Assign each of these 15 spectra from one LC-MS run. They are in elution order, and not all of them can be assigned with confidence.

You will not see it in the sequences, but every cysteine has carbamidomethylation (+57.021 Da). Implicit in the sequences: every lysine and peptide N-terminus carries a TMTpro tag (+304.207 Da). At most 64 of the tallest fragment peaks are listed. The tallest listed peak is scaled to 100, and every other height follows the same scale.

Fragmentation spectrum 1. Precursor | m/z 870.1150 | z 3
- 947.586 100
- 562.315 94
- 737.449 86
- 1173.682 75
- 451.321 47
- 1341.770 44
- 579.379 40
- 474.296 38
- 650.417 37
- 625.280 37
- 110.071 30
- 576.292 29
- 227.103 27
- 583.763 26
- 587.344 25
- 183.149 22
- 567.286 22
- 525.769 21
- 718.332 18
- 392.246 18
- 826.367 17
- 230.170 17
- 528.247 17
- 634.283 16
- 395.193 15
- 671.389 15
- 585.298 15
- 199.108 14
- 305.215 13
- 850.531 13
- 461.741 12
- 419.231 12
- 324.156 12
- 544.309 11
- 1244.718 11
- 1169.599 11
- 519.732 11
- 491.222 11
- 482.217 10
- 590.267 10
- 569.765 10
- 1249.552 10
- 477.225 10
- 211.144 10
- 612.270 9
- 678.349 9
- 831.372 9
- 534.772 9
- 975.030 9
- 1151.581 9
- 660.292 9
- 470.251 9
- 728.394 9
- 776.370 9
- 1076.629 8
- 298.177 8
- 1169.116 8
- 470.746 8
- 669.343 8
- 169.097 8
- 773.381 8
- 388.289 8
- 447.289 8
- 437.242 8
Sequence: SST(ph)PSHGQTPAPEPISAQK
Match confidence: moderate
Close rivals: SS(ph)TPSHGQTPAPEPISAQK (very weak)
Neutral mass: 2607.323 Da
Labelled peaks for the first candidate: 451.321 is y1, 579.379 is y2, 650.417 is y3, 737.449 is y4, 850.531 is y5, 947.586 is y6, 474.296 is y6^2, 1076.629 is y7, 1173.682 is y8, 587.344 is y8^2, 1244.718 is y9, 1341.770 is y10, 671.389 is y10^2, 975.030 is y16^2, 392.246 is b1, 660.292 is b3, 491.222 is b6^2, 519.732 is b7^2, 583.763 is b8^2, 634.283 is b9^2, 718.332 is b11^2, 831.372 is b13^2, 562.315 is b3-H3PO4, 826.367 is b5-H2O, 482.217 is b6-H2O^2, 470.746 is b7-H3PO4^2, 534.772 is b8-H3PO4^2, 1169.599 is b9-H3PO4, 1249.552 is b9-H2O, 585.298 is b9-H3PO4^2, 625.280 is b9-H2O^2, 669.343 is b11-H3PO4^2, 169.097 is internal PA, 183.149 is internal PI-CO, 199.108 is internal TP, 211.144 is internal PI, 227.103 is internal PE, 298.177 is internal PIS, 324.156 is internal PEP, 395.193 is internal PAPE, 437.242 is internal PEPI, 110.071 is H immonium, 305.215 is cleaved tag

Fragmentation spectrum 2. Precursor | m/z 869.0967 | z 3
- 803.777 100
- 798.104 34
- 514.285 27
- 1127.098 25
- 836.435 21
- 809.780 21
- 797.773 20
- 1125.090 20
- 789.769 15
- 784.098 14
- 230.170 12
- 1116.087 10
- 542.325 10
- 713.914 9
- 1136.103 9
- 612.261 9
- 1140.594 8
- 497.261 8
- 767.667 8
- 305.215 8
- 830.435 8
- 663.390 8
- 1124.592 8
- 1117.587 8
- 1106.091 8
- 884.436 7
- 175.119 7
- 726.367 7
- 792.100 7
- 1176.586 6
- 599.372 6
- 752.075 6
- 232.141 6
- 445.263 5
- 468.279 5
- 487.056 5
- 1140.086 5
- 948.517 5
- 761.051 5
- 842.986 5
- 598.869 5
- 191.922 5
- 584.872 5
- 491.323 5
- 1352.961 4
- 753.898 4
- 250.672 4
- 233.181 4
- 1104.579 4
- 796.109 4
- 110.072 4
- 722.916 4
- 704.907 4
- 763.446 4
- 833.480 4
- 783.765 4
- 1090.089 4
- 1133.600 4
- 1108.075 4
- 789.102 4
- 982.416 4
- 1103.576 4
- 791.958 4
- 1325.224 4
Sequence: YKNS(ph)LETVGTPDS(ph)GRGR
Match confidence: very strong
Precursor mass error: +3.3 ppm; Share of listed intensity explained: 26%; Backbone bonds with an ion: 6 of 16; Neutral mass: 2604.268 Da
Labelled peaks: 175.119 is y1, 232.141 is y2, 445.263 is y4, 612.261 is y5, 982.416 is y9, 468.279 is b1, 514.285 is y5-H3PO4, 726.367 is y7-H3PO4, 884.436 is y9-H3PO4, 542.325 is b4-H3PO4^2, 598.869 is b5-H3PO4^2, 663.390 is b6-H3PO4^2, 713.914 is b7-H3PO4^2, 753.898 is b7-H2O^2, 763.446 is b8-H3PO4^2, 791.958 is b9-H3PO4^2, 948.517 is b12-H3PO4^2, 836.435 is precursor-H3PO4^3, 305.215 is cleaved tag, 599.372 is b5-H3PO4^2 isotope

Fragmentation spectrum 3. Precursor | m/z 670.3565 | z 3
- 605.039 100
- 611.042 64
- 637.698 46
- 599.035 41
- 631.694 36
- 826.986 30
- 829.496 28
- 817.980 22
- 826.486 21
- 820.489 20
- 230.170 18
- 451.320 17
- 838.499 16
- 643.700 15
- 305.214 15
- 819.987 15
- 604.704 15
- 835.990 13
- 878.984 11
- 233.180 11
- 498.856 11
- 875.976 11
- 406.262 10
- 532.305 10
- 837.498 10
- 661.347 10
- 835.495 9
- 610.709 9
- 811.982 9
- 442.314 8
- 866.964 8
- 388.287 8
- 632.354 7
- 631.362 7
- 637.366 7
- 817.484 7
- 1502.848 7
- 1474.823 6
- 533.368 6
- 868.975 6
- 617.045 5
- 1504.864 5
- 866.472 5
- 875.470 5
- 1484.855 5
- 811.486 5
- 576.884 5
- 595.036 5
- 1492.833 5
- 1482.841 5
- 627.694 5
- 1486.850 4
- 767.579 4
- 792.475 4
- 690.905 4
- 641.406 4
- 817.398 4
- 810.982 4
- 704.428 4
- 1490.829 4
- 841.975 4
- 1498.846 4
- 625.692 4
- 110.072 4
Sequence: TGS(ph)ESS(ph)LKK
Match confidence: strong
Close rivals: TGS(ph)ES(ph)SLKK (very weak)
Precursor mass error: +0.6 ppm; Share of listed intensity explained: 17%; Backbone bonds with an ion: 4 of 8; Neutral mass: 2008.048 Da
Labelled peaks for the first candidate: 451.320 is y1, 442.314 is y2^2, 498.856 is y3^2, 406.262 is b1, 533.368 is y4-H3PO4^2, 576.884 is y5-H3PO4^2, 641.406 is y6-H3PO4^2, 532.305 is b3-H3PO4, 661.347 is b4-H3PO4, 637.698 is precursor-H3PO4^3, 305.214 is cleaved tag

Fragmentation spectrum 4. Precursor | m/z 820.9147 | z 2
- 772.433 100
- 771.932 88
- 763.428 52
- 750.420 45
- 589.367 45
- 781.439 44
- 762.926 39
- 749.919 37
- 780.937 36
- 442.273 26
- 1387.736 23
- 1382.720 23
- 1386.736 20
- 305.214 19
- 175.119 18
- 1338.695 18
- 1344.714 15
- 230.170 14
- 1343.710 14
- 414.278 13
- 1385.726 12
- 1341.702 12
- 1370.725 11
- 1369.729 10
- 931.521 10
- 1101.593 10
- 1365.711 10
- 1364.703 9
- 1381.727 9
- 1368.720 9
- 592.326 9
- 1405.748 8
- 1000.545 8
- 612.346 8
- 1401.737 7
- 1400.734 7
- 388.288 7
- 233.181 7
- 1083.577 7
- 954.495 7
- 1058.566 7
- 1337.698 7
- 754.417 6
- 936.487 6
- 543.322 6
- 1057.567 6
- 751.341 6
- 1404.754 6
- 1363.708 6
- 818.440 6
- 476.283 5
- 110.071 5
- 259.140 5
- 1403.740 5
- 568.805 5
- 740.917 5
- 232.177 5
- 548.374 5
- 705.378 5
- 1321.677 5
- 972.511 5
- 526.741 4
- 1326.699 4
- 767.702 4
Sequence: HTS(ph)LNDLSLTR
Match confidence: strong
Precursor mass error: -6.5 ppm; Share of listed intensity explained: 39%; Backbone bonds with an ion: 7 of 10; Neutral mass: 1639.815 Da
Labelled peaks: 175.119 is y1, 476.283 is y4, 589.367 is y5, 818.440 is y7, 931.521 is y8, 442.273 is b1, 543.322 is b2, 526.741 is b6^2, 259.140 is y2-NH3, 1000.545 is y9-H3PO4, 1101.593 is y10-H3PO4, 612.346 is b3-H3PO4, 954.495 is b6-H3PO4, 414.278 is a1, 771.932 is precursor-H3PO4^2, 110.071 is H immonium, 305.214 is cleaved tag, 772.433 is precursor-H3PO4^2 isotope

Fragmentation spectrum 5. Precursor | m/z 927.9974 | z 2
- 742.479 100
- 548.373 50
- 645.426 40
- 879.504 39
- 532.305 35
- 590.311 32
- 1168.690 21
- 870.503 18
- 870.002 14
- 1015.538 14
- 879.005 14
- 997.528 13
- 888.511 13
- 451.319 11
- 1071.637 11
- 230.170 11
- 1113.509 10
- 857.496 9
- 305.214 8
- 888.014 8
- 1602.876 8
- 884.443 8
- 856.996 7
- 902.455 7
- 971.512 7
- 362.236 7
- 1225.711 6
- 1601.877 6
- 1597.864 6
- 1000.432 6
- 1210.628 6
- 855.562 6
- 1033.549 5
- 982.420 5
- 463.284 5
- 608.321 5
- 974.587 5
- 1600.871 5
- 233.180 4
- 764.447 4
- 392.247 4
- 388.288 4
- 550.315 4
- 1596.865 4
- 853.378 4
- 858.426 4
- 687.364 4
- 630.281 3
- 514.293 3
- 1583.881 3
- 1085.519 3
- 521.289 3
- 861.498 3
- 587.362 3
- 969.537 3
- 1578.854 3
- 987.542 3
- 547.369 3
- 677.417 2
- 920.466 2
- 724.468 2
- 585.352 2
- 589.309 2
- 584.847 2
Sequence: GTS(ph)PGSELPPPK
Match confidence: very strong
Precursor mass error: +0.9 ppm; Share of listed intensity explained: 53%; Backbone bonds with an ion: 9 of 11; Neutral mass: 1853.980 Da
Labelled peaks: 451.319 is y1, 548.373 is y2, 645.426 is y3, 742.479 is y4, 855.562 is y5, 1071.637 is y7, 1225.711 is y9, 362.236 is b1, 463.284 is b2, 630.281 is b3, 1000.432 is b7, 1113.509 is b8, 724.468 is y4-H2O, 532.305 is b3-H3PO4, 853.378 is b6-H2O, 902.455 is b7-H3PO4, 982.420 is b7-H2O, 1015.538 is b8-H3PO4, 1085.519 is a8, 879.005 is precursor-H3PO4^2, 305.214 is cleaved tag

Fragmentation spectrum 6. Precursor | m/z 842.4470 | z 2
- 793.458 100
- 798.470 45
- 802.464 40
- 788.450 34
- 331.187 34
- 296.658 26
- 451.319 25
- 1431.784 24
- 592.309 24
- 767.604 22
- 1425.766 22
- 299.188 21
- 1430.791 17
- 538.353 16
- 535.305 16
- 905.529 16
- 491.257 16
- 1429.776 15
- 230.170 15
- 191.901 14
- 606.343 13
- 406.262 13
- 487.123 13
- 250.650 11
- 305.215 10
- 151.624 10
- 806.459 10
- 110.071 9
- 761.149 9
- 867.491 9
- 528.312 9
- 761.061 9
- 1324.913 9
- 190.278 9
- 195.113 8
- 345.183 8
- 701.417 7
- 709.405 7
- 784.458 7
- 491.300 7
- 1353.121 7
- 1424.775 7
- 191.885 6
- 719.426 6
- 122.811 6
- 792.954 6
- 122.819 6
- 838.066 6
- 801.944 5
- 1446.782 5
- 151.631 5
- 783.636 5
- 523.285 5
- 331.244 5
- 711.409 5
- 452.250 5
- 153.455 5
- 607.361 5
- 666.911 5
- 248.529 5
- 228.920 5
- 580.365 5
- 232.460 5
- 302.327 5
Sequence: TEALS(ph)PYSK
Match confidence: very strong
Precursor mass error: +1.0 ppm; Share of listed intensity explained: 34%; Backbone bonds with an ion: 8 of 8; Neutral mass: 1682.879 Da
Labelled peaks: 451.319 is y1, 538.353 is y2, 701.417 is y3, 798.470 is y4, 406.262 is b1, 535.305 is b2, 606.343 is b3, 719.426 is b4, 867.491 is y5-H3PO4, 788.450 is b5-H3PO4, 793.458 is precursor-H3PO4^2, 305.215 is cleaved tag

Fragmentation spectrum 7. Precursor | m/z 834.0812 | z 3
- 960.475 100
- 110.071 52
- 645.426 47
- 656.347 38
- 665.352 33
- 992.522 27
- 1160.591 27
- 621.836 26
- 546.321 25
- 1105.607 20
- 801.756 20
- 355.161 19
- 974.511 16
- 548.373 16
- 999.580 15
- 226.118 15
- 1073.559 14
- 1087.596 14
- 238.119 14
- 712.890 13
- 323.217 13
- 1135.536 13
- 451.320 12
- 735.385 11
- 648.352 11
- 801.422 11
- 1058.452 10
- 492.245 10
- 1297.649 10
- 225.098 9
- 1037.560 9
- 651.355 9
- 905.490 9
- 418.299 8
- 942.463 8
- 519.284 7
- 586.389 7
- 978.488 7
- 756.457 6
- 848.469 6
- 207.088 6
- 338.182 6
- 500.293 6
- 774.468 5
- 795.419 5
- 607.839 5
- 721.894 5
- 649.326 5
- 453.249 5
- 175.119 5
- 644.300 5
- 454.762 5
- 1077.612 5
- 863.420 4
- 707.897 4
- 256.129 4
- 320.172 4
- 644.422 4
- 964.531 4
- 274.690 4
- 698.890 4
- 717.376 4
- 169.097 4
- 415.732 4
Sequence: EVDSLGSIHSIPSTS(ph)VSTGSR
Match confidence: very weak
Close rivals: EVDSLGSIHSIPSTSVS(ph)TGSR (very weak); EVDSLGSIHSIPS(ph)TSVSTGSR (very weak); EVDSLGSIHSIPST(ph)SVSTGSR (very weak)
Neutral mass: 2499.222 Da
Labelled peaks for the first candidate: 175.119 is y1, 1058.452 is y10, 648.352 is b3, 735.385 is b4, 848.469 is b5, 905.490 is b6, 992.522 is b7, 1105.607 is b8, 621.836 is b9^2, 665.352 is b10^2, 721.894 is b11^2, 863.420 is y9-H3PO4, 960.475 is y10-H3PO4, 1073.559 is y11-H3PO4, 1160.591 is y12-H3PO4, 1297.649 is y13-H3PO4, 649.326 is y13-H3PO4^2, 717.376 is b4-H2O, 974.511 is b7-H2O, 1087.596 is b8-H2O, 656.347 is b10-H2O^2, 712.890 is b11-H2O^2, 964.531 is a7, 1077.612 is a8, 801.422 is precursor-H3PO4^3, 207.088 is internal HS-H2O, 225.098 is internal HS, 320.172 is internal SIH-H2O, 338.182 is internal SIH, 110.071 is H immonium, 801.756 is precursor-H3PO4^3 isotope

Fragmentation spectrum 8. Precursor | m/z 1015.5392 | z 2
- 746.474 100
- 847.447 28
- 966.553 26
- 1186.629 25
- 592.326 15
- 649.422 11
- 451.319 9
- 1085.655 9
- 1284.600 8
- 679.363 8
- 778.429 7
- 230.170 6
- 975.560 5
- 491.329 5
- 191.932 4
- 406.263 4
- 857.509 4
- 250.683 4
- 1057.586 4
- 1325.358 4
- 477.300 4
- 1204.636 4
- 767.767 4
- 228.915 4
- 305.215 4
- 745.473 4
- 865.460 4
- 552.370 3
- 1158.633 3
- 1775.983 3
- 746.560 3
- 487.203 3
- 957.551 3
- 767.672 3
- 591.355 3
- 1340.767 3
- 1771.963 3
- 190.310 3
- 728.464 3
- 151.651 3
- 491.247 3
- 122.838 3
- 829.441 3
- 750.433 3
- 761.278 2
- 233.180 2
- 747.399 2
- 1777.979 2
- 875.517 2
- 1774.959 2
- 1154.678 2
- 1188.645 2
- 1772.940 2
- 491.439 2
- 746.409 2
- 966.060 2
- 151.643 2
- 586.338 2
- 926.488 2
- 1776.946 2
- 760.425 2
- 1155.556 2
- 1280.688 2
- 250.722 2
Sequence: TADSVS(ph)PLEPPTK
Match confidence: very strong
Precursor mass error: +0.4 ppm; Share of listed intensity explained: 70%; Backbone bonds with an ion: 11 of 12; Neutral mass: 2029.064 Da
Labelled peaks: 451.319 is y1, 552.370 is y2, 649.422 is y3, 746.474 is y4, 875.517 is y5, 1085.655 is y7, 406.263 is b1, 477.300 is b2, 592.326 is b3, 679.363 is b4, 778.429 is b5, 1155.556 is b8, 1284.600 is b9, 728.464 is y4-H2O, 857.509 is y5-H2O, 1154.678 is y8-H3PO4, 1340.767 is y10-H3PO4, 847.447 is b6-H3PO4, 1057.586 is b8-H3PO4, 1186.629 is b9-H3PO4, 750.433 is a5, 966.553 is precursor-H3PO4^2, 305.215 is cleaved tag

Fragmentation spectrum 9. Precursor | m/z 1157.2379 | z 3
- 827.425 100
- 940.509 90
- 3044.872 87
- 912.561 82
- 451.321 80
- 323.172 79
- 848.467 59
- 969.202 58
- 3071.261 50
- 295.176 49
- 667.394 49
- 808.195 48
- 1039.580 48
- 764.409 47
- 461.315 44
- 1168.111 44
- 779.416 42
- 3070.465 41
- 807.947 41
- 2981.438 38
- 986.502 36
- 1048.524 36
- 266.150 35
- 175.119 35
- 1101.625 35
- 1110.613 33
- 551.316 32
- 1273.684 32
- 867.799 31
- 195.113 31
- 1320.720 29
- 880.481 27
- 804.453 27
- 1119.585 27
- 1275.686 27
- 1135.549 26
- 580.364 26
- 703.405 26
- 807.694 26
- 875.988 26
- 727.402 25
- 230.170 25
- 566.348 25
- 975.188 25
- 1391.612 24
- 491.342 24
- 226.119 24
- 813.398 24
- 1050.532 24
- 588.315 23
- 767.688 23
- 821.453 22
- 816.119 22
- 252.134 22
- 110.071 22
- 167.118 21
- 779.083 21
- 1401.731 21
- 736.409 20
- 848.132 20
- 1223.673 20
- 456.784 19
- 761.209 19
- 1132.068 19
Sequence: RPVSVS(ph)PSSSQEISENQYAVICSEK
Match confidence: strong
Close rivals: RPVS(ph)VSPSSSQEISENQYAVICSEK (very weak)
Precursor mass error: -5.0 ppm; Share of listed intensity explained: 30%; Backbone bonds with an ion: 11 of 24; Neutral mass: 3468.692 Da
Labelled peaks for the first candidate: 451.321 is y1, 580.364 is y2, 667.394 is y3, 827.425 is y4, 940.509 is y5, 1039.580 is y6, 1110.613 is y7, 1273.684 is y8, 1401.731 is y9, 461.315 is b1, 813.398 is b12^2, 912.561 is b6-H3PO4, 456.784 is b6-H3PO4^2, 764.409 is b12-H3PO4^2

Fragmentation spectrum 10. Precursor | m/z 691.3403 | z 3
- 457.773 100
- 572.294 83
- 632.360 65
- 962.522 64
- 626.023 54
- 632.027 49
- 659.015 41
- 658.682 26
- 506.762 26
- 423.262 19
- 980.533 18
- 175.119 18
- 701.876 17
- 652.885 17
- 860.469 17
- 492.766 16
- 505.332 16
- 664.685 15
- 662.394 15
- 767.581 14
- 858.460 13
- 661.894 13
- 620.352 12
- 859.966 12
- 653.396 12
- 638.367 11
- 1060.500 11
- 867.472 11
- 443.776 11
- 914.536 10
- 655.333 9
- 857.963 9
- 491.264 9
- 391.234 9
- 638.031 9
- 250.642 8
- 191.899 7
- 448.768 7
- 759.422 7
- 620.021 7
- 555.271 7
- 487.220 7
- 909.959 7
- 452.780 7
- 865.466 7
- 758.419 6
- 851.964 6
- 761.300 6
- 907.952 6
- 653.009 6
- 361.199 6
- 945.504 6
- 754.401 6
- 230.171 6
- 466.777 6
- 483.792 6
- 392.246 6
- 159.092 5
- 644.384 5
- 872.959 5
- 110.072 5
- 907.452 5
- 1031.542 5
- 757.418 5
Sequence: SLPSRS(ph)PPIT(ph)PNWR
Match confidence: very strong
Precursor mass error: +0.6 ppm; Share of listed intensity explained: 46%; Backbone bonds with an ion: 7 of 13; Neutral mass: 2070.999 Da
Labelled peaks: 175.119 is y1, 361.199 is y2, 572.294 is y4, 1060.500 is y8, 392.246 is b1, 505.332 is b2, 423.262 is b5^2, 506.762 is b6^2, 555.271 is y4-NH3, 655.333 is y5-H3PO4, 865.466 is y7-H3PO4, 962.522 is y8-H3PO4, 914.536 is b6-H3PO4, 457.773 is b6-H3PO4^2, 701.876 is b10-H3PO4^2, 658.682 is precursor-H3PO4^3, 159.092 is W immonium, 659.015 is precursor-H3PO4^3 isotope

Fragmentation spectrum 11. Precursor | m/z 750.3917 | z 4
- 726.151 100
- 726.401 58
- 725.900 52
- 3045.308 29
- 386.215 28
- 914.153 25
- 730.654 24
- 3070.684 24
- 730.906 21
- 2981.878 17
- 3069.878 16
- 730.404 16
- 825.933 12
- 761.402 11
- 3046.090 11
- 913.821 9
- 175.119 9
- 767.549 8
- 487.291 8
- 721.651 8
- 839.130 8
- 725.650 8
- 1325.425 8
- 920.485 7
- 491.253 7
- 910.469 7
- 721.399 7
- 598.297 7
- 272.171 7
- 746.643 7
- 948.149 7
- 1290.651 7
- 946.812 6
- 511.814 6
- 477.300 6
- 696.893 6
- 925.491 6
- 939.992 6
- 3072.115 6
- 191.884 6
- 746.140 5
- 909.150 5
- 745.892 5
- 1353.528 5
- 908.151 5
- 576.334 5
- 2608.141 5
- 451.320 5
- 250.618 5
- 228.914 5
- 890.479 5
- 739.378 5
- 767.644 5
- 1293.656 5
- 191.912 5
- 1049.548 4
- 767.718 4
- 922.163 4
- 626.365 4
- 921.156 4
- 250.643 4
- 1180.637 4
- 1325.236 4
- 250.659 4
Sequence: KSES(ph)EVEEAAAIIAQRPDNPR
Match confidence: strong
Close rivals: KS(ph)ESEVEEAAAIIAQRPDNPR (very weak)
Precursor mass error: -1.4 ppm; Share of listed intensity explained: 46%; Backbone bonds with an ion: 10 of 20; Neutral mass: 2997.538 Da
Labelled peaks for the first candidate: 175.119 is y1, 272.171 is y2, 386.215 is y3, 598.297 is y5, 696.893 is y13^2, 761.402 is y14^2, 825.933 is y15^2, 939.992 is y17^2, 477.300 is b3^2, 739.378 is b7^2, 910.469 is b11^2, 1049.548 is y9-NH3, 511.814 is b4-H3PO4^2, 576.334 is b5-H3PO4^2, 725.900 is precursor-H3PO4^4, 745.892 is precursor-H2O^4, 746.140 is precursor-NH3^4, 726.151 is precursor-H3PO4^4 isotope, 726.401 is precursor-H3PO4^4 2nd isotope

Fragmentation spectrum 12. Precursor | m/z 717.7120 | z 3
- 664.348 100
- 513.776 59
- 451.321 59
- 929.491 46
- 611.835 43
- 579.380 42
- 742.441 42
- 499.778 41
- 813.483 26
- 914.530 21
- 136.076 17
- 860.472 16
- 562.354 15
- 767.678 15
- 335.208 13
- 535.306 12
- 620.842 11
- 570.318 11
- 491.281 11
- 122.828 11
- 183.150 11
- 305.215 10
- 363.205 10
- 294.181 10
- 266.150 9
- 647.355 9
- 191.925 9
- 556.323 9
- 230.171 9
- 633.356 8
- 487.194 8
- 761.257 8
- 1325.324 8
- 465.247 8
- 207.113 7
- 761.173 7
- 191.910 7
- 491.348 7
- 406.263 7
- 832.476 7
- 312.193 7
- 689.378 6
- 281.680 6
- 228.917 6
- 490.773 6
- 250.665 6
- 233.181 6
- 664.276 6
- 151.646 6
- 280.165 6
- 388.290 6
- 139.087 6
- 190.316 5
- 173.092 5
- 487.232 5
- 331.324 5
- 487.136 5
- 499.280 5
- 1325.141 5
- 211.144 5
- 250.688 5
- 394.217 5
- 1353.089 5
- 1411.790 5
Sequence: TEEPVS(ph)PLTAYQK
Match confidence: very strong
Precursor mass error: -0.7 ppm; Share of listed intensity explained: 51%; Backbone bonds with an ion: 9 of 12; Neutral mass: 2150.114 Da
Labelled peaks: 451.321 is y1, 579.380 is y2, 742.441 is y3, 813.483 is y4, 914.530 is y5, 406.263 is b1, 535.306 is b2, 664.348 is b3, 860.472 is b5, 562.354 is y2-NH3, 281.680 is y2-NH3^2, 929.491 is b6-H3PO4, 832.476 is a5, 173.092 is internal TA, 183.150 is internal PL-CO, 211.144 is internal PL, 294.181 is internal PLT-H2O, 312.193 is internal PLT, 136.076 is Y immonium, 305.215 is cleaved tag

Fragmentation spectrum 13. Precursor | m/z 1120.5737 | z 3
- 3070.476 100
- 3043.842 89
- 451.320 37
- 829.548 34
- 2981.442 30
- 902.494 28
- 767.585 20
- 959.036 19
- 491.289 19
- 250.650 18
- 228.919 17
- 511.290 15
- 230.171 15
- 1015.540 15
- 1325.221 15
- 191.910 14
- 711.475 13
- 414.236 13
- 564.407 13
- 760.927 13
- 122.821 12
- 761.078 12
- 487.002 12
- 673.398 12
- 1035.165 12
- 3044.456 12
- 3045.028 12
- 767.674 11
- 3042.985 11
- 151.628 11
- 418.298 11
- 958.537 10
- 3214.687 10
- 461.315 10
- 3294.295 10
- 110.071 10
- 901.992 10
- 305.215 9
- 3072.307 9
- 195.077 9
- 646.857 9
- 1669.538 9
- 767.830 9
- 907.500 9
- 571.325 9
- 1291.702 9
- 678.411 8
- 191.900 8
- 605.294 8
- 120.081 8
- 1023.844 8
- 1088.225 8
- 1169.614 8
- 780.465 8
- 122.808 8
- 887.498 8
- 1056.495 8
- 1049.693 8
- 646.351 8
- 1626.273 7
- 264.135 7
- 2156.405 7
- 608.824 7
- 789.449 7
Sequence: LGEQGPEPGPTPPQTPT(ph)PPST(ph)PPLAK
Match confidence: very weak
Close rivals: LGEQGPEPGPTPPQT(ph)PTPPST(ph)PPLAK (very weak); LGEQGPEPGPT(ph)PPQTPTPPST(ph)PPLAK (very weak); LGEQGPEPGPTPPQTPT(ph)PPS(ph)TPPLAK (very weak)
Neutral mass: 3358.699 Da
Labelled peaks for the first candidate: 451.320 is y1, 829.548 is y5, 1291.702 is y9, 646.351 is y9^2, 418.298 is b1, 789.449 is b5, 1015.540 is b7, 1169.614 is b9, 305.215 is cleaved tag, 646.857 is y9^2 isotope

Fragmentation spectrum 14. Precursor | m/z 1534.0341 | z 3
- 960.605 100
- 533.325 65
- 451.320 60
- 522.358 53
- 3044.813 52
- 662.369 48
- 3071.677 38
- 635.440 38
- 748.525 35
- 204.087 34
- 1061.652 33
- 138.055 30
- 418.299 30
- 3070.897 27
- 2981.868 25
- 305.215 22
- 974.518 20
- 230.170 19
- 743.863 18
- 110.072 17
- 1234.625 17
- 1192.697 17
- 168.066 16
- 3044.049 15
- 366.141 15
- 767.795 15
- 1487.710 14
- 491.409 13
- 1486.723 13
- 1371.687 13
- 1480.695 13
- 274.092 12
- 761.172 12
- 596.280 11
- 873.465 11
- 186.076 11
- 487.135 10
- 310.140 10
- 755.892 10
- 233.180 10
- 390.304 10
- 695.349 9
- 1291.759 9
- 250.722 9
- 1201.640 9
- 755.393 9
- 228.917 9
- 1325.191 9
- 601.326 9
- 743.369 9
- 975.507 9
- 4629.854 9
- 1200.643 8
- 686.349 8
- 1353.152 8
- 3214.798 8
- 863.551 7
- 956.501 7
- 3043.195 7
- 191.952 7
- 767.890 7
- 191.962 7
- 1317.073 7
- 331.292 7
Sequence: IDEPNTPYHNM(ox)IGDDEDAYS(ph)DSEGNEVMTPDILAK
Match confidence: weak
Close rivals: IDEPNTPYHNM(ox)IGDDEDAYSDS(ph)EGNEVMTPDILAK (weak); IDEPNTPYHNM(ox)IGDDEDAY(ph)SDSEGNEVMTPDILAK (very weak)
Neutral mass: 4599.080 Da
Labelled peaks for the first candidate: 451.320 is y1, 522.358 is y2, 635.440 is y3, 748.525 is y4, 863.551 is y5, 960.605 is y6, 1061.652 is y7, 1192.697 is y8, 1291.759 is y9, 418.299 is b1, 533.325 is b2, 662.369 is b3, 873.465 is b5, 974.518 is b6, 1234.625 is b8, 1371.687 is b9, 686.349 is b9^2, 743.369 is b10^2, 956.501 is b6-H2O, 390.304 is a1, 110.072 is H immonium, 305.215 is cleaved tag

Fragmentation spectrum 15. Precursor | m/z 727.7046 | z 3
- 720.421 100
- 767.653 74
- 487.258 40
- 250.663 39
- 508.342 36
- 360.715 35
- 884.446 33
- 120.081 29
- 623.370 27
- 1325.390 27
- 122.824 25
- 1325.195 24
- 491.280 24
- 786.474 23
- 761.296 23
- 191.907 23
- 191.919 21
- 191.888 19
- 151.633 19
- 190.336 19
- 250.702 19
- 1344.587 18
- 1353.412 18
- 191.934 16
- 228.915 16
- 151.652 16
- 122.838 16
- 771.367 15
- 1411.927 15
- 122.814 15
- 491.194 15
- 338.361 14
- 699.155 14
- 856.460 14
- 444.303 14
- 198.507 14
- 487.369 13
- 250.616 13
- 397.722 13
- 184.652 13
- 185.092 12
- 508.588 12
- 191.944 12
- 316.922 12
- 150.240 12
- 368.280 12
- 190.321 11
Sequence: S(ph)LEGIFDDTVPDGK
Match confidence: strong
Precursor mass error: +0.9 ppm; Share of listed intensity explained: 29%; Backbone bonds with an ion: 5 of 13; Neutral mass: 2180.092 Da
Labelled peaks: 508.342 is y2, 623.370 is y3, 720.421 is y4, 360.715 is y4^2, 771.367 is b4, 884.446 is b5, 786.474 is b5-H3PO4, 120.081 is F immonium

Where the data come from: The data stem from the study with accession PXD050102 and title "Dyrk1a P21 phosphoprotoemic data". Sample organism: Mus musculus. Experimental condition: material: whole brain; time: postnatal day 21; extract: phosphopeptide immunoaffinity enrichment. Enzyme: trypsin. Precursors were fragmented using HCD; instrument: Orbitrap Fusion.